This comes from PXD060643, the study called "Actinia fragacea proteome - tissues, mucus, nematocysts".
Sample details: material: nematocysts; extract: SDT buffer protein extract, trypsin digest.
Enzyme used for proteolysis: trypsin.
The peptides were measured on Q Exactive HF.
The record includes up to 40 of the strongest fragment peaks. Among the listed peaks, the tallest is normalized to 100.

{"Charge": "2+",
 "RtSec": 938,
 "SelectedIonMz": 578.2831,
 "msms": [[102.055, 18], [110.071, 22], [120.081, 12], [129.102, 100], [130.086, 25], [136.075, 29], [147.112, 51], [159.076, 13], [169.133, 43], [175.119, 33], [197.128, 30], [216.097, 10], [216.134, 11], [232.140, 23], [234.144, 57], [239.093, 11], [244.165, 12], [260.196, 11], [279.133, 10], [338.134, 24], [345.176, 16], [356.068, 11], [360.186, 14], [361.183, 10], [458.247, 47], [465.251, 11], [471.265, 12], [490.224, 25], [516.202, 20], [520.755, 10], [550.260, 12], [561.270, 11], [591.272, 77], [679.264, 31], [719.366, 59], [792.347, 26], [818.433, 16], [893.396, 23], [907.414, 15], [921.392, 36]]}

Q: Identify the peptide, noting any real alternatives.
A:
1. (pyro)-QEPVKTEEGR, 99%

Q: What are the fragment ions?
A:
y(5): 591.272
y(6): 719.366
y(8) 2+: 458.247
y(1): 175.119
y(4): 490.224
b(3): 338.134
y(2): 232.140
imm. E: 102.055
y(7): 818.433
y(6) 2+: 360.186
y(3): 361.183

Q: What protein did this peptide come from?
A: Ras-like GTP-binding protein RHO (LOC116305465, A0A6P8IVC8, Actinia tenebrosa), residues 136 to 145.

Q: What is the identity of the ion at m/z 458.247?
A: It is y(8) 2+ at m/z 458.247: the last 8 residues (PVKTEEGR), charge 2+.

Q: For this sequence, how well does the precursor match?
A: m/z (calc) = 578.2857; error = -4.4 ppm.

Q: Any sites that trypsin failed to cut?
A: The missed-cleavage count is 1, with no cut after K5.